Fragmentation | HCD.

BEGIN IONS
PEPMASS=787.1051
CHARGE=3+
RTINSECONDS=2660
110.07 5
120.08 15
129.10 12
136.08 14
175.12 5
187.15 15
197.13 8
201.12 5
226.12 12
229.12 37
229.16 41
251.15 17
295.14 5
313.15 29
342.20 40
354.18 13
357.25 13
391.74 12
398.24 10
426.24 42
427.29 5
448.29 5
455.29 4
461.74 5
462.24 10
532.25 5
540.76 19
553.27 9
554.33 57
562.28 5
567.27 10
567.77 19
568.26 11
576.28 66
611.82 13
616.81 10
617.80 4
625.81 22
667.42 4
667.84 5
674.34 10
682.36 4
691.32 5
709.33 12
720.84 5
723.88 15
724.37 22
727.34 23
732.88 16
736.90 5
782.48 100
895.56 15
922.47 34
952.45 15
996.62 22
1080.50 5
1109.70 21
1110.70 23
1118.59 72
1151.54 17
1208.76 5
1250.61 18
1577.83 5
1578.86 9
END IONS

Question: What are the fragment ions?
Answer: 782.48 -> y7; 576.28 -> b11²⁺; 554.33 -> int(PSQLK); 426.24 -> int(IPSQ); 229.16 -> y2; 313.15 -> int(SPQ); 1110.70 -> y10 13C; 727.34 -> b7; 625.81 -> b12²⁺; 996.62 -> y9; 724.37 -> b14-H2O²⁺ 13C; 1109.70 -> y10; 567.77 -> b11-NH3²⁺; 540.76 -> b10²⁺; 1250.61 -> b12; 1151.54 -> b11; 251.15 -> b2; 732.88 -> b14²⁺; 952.45 -> b9; 723.88 -> b14-H2O²⁺; 895.56 -> y8; 357.25 -> y3; 354.18 -> int(PQQ); 391.74 -> y7²⁺; 226.12 -> int(PQ); 709.33 -> b7-H2O; 616.81 -> b12-H2O²⁺; 567.27 -> b11-H2O²⁺; 553.27 -> b5; 1577.83 -> b15; 1080.50 -> b10; 532.25 -> b10-NH3²⁺; 1208.76 -> y11; 295.14 -> int(SPQ-H2O); 448.29 -> y8²⁺; 427.29 -> int(VLTI); 110.07 -> imm. H; 667.42 -> y6-H2O; 682.36 -> b13²⁺

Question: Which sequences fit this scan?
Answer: IHSSQSSPQQAVLTIPSQLKPL [near certain]

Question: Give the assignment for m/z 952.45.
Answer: The identity of the m/z 952.45 peak is b9: the first 9 residues (IHSSQSSPQ), charge 1+.

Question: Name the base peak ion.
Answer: m/z 782.48 is assigned as y7, that is, the last 7 residues (PSQLKPL), charge 1+.

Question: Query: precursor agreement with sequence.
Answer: The error is +1.2 ppm relative to the theoretical m/z of 787.1042.

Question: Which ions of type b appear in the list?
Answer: b2, b5, b7, b9, b10, b11, b12, b13, b14 and b15.